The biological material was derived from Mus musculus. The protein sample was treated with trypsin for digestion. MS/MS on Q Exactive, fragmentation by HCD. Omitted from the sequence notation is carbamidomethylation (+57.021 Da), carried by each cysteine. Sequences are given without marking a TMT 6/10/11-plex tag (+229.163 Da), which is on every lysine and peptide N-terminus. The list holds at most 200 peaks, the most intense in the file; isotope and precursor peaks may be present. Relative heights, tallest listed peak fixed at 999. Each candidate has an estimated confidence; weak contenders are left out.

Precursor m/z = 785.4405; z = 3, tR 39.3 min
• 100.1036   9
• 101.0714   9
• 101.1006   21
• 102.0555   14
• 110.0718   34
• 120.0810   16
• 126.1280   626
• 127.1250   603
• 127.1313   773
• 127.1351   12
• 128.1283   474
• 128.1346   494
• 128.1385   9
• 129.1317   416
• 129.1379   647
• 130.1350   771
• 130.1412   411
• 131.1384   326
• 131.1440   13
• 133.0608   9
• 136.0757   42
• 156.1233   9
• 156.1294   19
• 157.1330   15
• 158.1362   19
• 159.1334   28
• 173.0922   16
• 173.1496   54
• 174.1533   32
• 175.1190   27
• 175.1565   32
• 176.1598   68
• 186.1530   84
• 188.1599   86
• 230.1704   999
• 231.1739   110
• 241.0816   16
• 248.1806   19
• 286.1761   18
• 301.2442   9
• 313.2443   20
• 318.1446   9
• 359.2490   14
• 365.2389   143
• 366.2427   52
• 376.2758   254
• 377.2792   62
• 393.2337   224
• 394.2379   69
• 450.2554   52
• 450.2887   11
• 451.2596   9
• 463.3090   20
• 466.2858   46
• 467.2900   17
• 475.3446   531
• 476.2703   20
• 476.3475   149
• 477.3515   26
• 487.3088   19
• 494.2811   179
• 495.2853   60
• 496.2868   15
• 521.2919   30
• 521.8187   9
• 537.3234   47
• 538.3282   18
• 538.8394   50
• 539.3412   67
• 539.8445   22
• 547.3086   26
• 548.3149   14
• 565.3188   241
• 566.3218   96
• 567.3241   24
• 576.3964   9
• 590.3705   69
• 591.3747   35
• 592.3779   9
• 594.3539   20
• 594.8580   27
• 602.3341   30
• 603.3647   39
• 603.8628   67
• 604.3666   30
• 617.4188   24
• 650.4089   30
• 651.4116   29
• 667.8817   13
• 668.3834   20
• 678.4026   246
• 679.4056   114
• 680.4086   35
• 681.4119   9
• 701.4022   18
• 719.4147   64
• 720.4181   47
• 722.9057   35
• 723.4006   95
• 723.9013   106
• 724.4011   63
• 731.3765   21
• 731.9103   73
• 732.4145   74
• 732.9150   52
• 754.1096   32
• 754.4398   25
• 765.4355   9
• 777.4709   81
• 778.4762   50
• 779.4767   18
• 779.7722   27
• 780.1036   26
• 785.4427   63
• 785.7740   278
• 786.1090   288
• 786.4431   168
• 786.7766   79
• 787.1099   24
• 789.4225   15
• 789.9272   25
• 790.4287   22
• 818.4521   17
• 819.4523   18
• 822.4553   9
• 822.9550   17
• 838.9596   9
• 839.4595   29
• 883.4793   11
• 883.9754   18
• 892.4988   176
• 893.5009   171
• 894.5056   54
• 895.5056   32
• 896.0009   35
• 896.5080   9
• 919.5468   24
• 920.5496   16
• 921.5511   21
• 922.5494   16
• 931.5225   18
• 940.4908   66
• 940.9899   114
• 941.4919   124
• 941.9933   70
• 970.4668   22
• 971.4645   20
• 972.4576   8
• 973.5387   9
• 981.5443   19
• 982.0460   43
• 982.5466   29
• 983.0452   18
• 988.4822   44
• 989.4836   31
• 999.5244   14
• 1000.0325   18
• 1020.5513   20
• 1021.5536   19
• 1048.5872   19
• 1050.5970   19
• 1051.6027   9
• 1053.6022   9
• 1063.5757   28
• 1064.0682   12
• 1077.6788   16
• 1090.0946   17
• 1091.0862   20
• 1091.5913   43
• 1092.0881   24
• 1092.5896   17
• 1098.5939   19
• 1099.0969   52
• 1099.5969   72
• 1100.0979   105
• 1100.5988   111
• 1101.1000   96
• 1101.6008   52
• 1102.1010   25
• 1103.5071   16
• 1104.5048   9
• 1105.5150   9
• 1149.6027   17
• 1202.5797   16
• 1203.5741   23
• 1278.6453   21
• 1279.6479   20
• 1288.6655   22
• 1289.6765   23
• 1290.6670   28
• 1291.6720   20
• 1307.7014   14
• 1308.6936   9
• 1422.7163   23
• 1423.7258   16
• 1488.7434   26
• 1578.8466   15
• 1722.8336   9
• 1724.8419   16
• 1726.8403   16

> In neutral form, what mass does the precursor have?
In daltons, 2353.300, from (m/z − 1.00728) × 3.

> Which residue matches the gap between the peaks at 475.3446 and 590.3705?
Observed difference: 115.0259. Matching residue: aspartate (D). Residue mass: 115.0269.

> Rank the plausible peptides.
YTALVDQEEKEDVK
Posterior probability: 99%

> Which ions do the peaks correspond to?
101.0714 imm Q | 102.0555 imm E | 126.1280 reporter | 127.1250 reporter | 127.1313 reporter | 127.1351 reporter | 128.1283 reporter | 128.1346 reporter | 128.1385 reporter | 129.1317 reporter | 129.1379 reporter | 130.1350 reporter | 130.1412 reporter | 131.1384 reporter | 131.1440 reporter | 136.0757 imm Y | 173.0922 internal TA | 230.1704 tag ion | 231.1739 tag ion iso1 | 286.1761 internal TAL | 359.2490 y1-NH3 | 365.2389 a1 | 366.2427 a1 iso1 | 376.2758 y1 | 377.2792 y1 iso1 | 393.2337 b1 | 394.2379 b1 iso1 | 466.2858 a2 | 467.2900 a2 iso1 | 475.3446 y2 | 476.2703 b2-H2O | 476.3475 y2 iso1 | 477.3515 y2 iso2 | 487.3088 internal EK | 494.2811 b2 | 495.2853 b2 iso1 | 496.2868 b2 iso2 | 537.3234 a3 | 538.3282 a3 iso1 | 538.8394 y5++ | 539.3412 y5++ iso1 | 539.8445 y5++ iso2 | 547.3086 b3-H2O | 548.3149 b3-H2O iso1 | 565.3188 b3 | 566.3218 b3 iso1 | 567.3241 b3 iso2 | 590.3705 y3 | 591.3747 y3 iso1 | 592.3779 y3 iso2 | 594.3539 y6-H2O++ | 594.8580 y6-H2O++ iso1 | 602.3341 internal KED | 603.3647 y6++ | 650.4089 a4 | 667.8817 y7++ | 668.3834 y7++ iso1 | 678.4026 b4 | 679.4056 b4 iso1 | 680.4086 b4 iso2 | 681.4119 b4 iso3 | 701.4022 y4-H2O | 719.4147 y4 | 720.4181 y4 iso1 | 722.9057 y8-H2O++ | 723.4006 y8-NH3++ | 723.9013 y8-NH3++ iso1 | 724.4011 y8-NH3++ iso2 | 731.3765 internal EKED | 731.9103 y8++ | 732.4145 y8++ iso1 | 732.9150 y8++ iso2 | 777.4709 b5 | 778.4762 b5 iso1 | 779.4767 b5 iso2 | 779.7722 prec-NH3+++ | 780.1036 prec-NH3+++ iso1 | 785.4427 prec+++ | 789.4225 y9++ | 789.9272 y9++ iso1 | 790.4287 y9++ iso2 | 818.4521 b10++ | 838.9596 y10++ | 892.4988 b6 | 893.5009 b6 iso1 | 894.5056 b6 iso2 | 895.5056 b6 iso3 | 940.4908 b12++ | 940.9899 b12++ iso1 | 941.4919 b12++ iso2 | 941.9933 b12++ iso3 | 981.5443 y13++ | 982.0460 y13++ iso1 | 982.5466 y13++ iso2 | 983.0452 y13++ iso3 | 1020.5513 b7 | 1021.5536 b7 iso1 | 1149.6027 b8 | 1278.6453 b9 | 1279.6479 b9 iso1

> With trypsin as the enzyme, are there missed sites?
1 missed: after K10.

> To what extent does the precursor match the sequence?
By calculation the m/z is 785.4401, which means an error of +0.5 ppm.

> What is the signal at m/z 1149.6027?
m/z 1149.6027, ion b8, the first 8 residues (YTALVDQE), charge 1+.

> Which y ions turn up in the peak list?
y1, y2, y3, y4, y5, y6, y7, y8, y9, y10 and y13.